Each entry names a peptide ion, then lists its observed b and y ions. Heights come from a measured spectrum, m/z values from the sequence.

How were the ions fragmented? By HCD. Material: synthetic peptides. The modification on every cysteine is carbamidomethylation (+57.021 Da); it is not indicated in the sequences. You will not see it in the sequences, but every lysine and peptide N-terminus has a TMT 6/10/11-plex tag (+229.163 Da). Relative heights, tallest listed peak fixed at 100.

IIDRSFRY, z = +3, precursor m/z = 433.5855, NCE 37
182.081, 10 = y1 | 338.182, 11 = y2 | 343.254, 100 = b1 | 364.237, 29 = b4 2+ | 364.696, 47 = y5 2+
407.753, 13 = b5 2+ | 422.209, 3 = y6 2+ | 456.338, 34 = b2 | 478.751, 13 = y7 2+ | 481.287, 19 = b6 2+
485.251, 20 = y3 | 572.283, 33 = y4 | 961.567, 1 = b6

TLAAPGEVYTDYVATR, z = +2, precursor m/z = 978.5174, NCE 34
175.119, 14 = y1 | 276.167, 2 = y2 | 331.218, 39 = b1 | 347.204, 5 = y3 | 444.302, 44 = b2
446.272, 4 = y4 | 515.339, 93 = b3 | 586.376, 100 = b4 | 609.336, 69 = y5 | 683.429, 1 = b5
685.833, 2 = y12 2+ | 724.362, 4 = y6 | 740.450, 2 = b6 | 825.410, 4 = y7 | 869.493, 16 = b7
968.561, 13 = b8 | 988.473, 8 = y8 | 1087.542, 10 = y9 | 1131.625, 4 = b9 | 1216.584, 2 = y10
1232.672, 2 = b10 | 1273.606, 7 = y11 | 1347.699, 18 = b11 | 1370.659, 83 = y12 | 1441.696, 22 = y13
1510.763, 2 = b12 | 1512.733, 16 = y14 | 1625.817, 9 = y15 | 1781.916, 2 = b15

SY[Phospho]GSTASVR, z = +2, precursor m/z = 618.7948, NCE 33
175.119, 100 = y1 | 274.187, 12 = y2 | 317.202, 9 = b1 | 361.219, 13 = y3 | 432.257, 13 = y4
533.304, 9 = y5 | 620.336, 6 = y6 | 704.285, 8 = b4 | 876.370, 16 = b6 | 920.387, 10 = y8
963.402, 11 = b7 | 1062.471, 13 = b8

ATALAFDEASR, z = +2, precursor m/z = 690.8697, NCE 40
175.119, 54 = y1 | 262.151, 9 = y2 | 301.207, 41 = b1 | 333.188, 45 = y3 | 402.255, 34 = b2
462.231, 100 = y4 | 473.292, 57 = b3 | 577.258, 8 = y5 | 586.376, 60 = b4 | 657.413, 62 = b5
724.326, 6 = y6 | 795.363, 12 = y7 | 804.482, 9 = b6 | 908.447, 7 = y8 | 919.509, 28 = b7
979.484, 8 = y9 | 1048.551, 7 = b8 | 1080.532, 13 = y10 | 1119.588, 2 = b9

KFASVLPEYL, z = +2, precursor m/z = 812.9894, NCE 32
132.102, 2 = y1 | 295.165, 19 = y2 | 424.208, 1 = y3 | 496.321, 58 = b5 2+ | 521.261, 30 = y4
552.863, 100 = b6 2+ | 587.428, 6 = b1 | 601.389, 5 = b7 2+ | 634.345, 3 = y5 | 665.910, 47 = b8 2+
734.497, 2 = b2 | 747.442, 8 = b9 2+ | 805.534, 4 = b3 | 892.566, 9 = b4 | 991.634, 24 = b5
1104.718, 35 = b6 | 1330.813, 3 = b8

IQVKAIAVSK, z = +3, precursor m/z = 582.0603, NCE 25
343.254, 13 = b1 | 376.276, 14 = y1 | 463.308, 17 = y2 | 464.323, 15 = b4 2+ | 471.313, 3 = b2
499.842, 24 = b5 2+ | 556.384, 100 = b6 2+ | 562.376, 25 = y3 | 587.900, 11 = y7 2+ | 591.902, 47 = b7 2+
633.413, 51 = y4 | 637.434, 7 = y8 2+ | 641.437, 32 = b8 2+ | 701.463, 28 = y9 2+ | 746.497, 10 = y5
817.534, 6 = y6

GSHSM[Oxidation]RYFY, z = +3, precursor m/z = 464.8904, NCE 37
182.081, 33 = y1 | 256.145, 41 = b3 2+ | 287.192, 24 = b1 | 299.661, 15 = b4 2+ | 329.150, 8 = y2
373.179, 2 = b5 2+ | 374.224, 100 = b2 | 451.229, 20 = b6 2+ | 511.283, 24 = b3 | 532.761, 5 = b7 2+
598.315, 7 = b4 | 648.314, 16 = y4 | 795.349, 3 = y5 | 882.381, 6 = y6

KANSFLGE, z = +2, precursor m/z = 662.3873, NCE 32
148.060, 4 = y1 | 205.082, 7 = y2 | 318.166, 3 = y3 | 430.274, 43 = b4 2+ | 503.808, 100 = b5 2+
560.350, 63 = b6 2+ | 587.428, 4 = b1 | 588.861, 24 = b7 2+ | 658.465, 2 = b2 | 772.508, 3 = b3
859.540, 3 = b4 | 1006.609, 4 = b5

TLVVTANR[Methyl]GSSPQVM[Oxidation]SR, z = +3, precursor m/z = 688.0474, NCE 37
175.119, 37 = y1 | 262.151, 19 = y2 | 331.218, 34 = b1 | 367.187, 9 = y6 2+ | 409.186, 2 = y3
444.302, 28 = b2 | 508.255, 2 = y4 | 543.370, 48 = b3 | 549.845, 16 = b8 2+ | 567.788, 2 = y10 2+
621.872, 8 = b10 2+ | 665.388, 56 = b11 2+ | 713.914, 3 = b12 2+ | 733.366, 14 = y6 | 743.486, 22 = b5
760.386, 6 = y14 2+ | 777.944, 100 = b13 2+ | 809.920, 7 = y15 2+ | 820.398, 3 = y7 | 827.478, 34 = b14 2+
866.462, 7 = y16 2+ | 900.996, 5 = b15 2+ | 907.430, 3 = y8 | 928.567, 13 = b7 | 944.512, 5 = b16 2+
964.452, 14 = y9

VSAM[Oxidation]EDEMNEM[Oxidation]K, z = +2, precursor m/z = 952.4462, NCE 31
329.239, 100 = b1 | 376.276, 50 = y1 | 416.271, 25 = b2 | 487.308, 38 = b3 | 523.311, 12 = y2
634.343, 12 = b4 | 766.397, 25 = y4 | 878.413, 62 = b6 | 897.437, 25 = y5 | 1007.455, 25 = b7
1026.480, 50 = y6 | 1141.507, 12 = y7 | 1252.539, 12 = b9 | 1270.549, 12 = y8 | 1381.581, 12 = b10
1575.654, 25 = y11

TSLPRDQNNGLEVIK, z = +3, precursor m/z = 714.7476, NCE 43
331.218, 24 = b1 | 376.276, 100 = y1 | 392.748, 5 = b5 2+ | 418.250, 44 = b2 | 444.292, 1 = y6 2+
450.261, 17 = b6 2+ | 489.360, 46 = y2 | 514.290, 2 = b7 2+ | 531.334, 64 = b3 | 571.312, 5 = b8 2+
588.428, 25 = y3 | 628.333, 7 = b9 2+ | 656.844, 17 = b10 2+ | 713.386, 11 = b11 2+ | 717.471, 16 = y4
777.907, 29 = b12 2+ | 806.454, 3 = y12 2+ | 827.442, 4 = b13 2+ | 830.555, 3 = y5 | 883.984, 2 = b14 2+
887.576, 4 = y6 | 899.515, 5 = b6 | 906.512, 3 = y14 2+ | 1001.619, 2 = y7 | 1141.616, 2 = b8
1255.659, 2 = b9 | 1312.681, 2 = b10 | 1425.765, 2 = b11 | 1554.807, 2 = b12

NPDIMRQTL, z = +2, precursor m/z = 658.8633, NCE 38
132.102, 9 = y1 | 233.150, 10 = y2 | 344.213, 100 = b1 | 361.208, 4 = y3 | 441.266, 6 = b2
478.763, 33 = b6 2+ | 517.309, 8 = y4 | 542.792, 6 = b7 2+ | 556.293, 92 = b3 | 593.316, 7 = b8 2+
648.350, 17 = y5 | 669.377, 54 = b4 | 761.434, 83 = y6 | 800.417, 23 = b5 | 876.461, 4 = y7
973.514, 66 = y8

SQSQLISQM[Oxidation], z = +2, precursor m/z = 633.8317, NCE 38
166.053, 53 = y1 | 294.112, 11 = y2 | 317.202, 5 = b1 | 381.144, 15 = y3 | 445.261, 12 = b2
532.293, 16 = b3 | 660.351, 94 = b4 | 773.435, 100 = b5 | 886.520, 32 = b6 | 973.552, 8 = b7

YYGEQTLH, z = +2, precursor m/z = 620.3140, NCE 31
156.077, 100 = y1 | 269.161, 14 = y2 | 370.208, 4 = y3 | 393.234, 10 = b1 | 498.267, 1 = y4
556.297, 11 = b2 | 613.318, 14 = b3 | 742.361, 37 = b4 | 847.394, 2 = y7 | 870.419, 42 = b5
971.467, 67 = b6 | 1084.551, 43 = b7